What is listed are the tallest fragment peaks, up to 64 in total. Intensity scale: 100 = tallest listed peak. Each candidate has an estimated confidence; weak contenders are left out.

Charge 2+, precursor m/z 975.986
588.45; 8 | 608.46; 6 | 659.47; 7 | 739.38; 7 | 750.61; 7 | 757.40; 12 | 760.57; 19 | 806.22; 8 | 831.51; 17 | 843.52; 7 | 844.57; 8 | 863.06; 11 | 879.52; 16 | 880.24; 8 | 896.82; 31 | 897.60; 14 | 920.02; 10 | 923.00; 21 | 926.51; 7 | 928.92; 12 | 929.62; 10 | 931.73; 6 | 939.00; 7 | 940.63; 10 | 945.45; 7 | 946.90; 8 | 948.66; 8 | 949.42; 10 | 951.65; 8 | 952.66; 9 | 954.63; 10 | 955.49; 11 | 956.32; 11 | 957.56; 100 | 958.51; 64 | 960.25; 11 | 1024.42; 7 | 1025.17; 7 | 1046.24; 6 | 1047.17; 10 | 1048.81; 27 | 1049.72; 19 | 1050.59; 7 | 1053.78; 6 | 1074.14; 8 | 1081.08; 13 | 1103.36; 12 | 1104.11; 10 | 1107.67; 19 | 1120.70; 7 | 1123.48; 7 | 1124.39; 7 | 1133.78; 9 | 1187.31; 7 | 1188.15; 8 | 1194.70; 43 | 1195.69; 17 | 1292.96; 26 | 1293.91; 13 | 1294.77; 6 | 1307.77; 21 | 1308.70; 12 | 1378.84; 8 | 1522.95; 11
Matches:
1. EADLGSALSEFATAAEALGK: highly likely, 90%
Calculated mass: 1949.9582 Da | Bonds covered: 9 of 19 | Source protein: Uncharacterized protein (CHLRE_06g281050v5, A8J216) | Location: 222-241 | Measured neutral mass: 1949.957 Da
Peak annotations:
y6+: 588.45
y7+: 659.47
b8-H2O+: 739.38
b8+: 757.40
y8+: 760.57
y9+: 831.51
b9+: 844.57
a10+: 945.45
b10-H2O+: 955.49
y11+: 1107.67
b11+: 1120.70
y12+: 1194.70
y12+ M+1: 1195.69
y13+: 1307.77
y13+ M+1: 1308.70
y14+: 1378.84
y16+: 1522.95

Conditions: This one is from Chlamydomonas reinhardtii. Sample details: run type: fraction series; strain: UTEX 2337 (cell wall-less); material: whole cells; extract: nuclear extract (CelLytic PN kit); method: size exclusion fractionation (BioSep-SEC-s4000), Orbitrap Fusion; fraction: 27. Protease for the digest: trypsin. Fragment masses are of low resolution, good to about 0.5 m/z.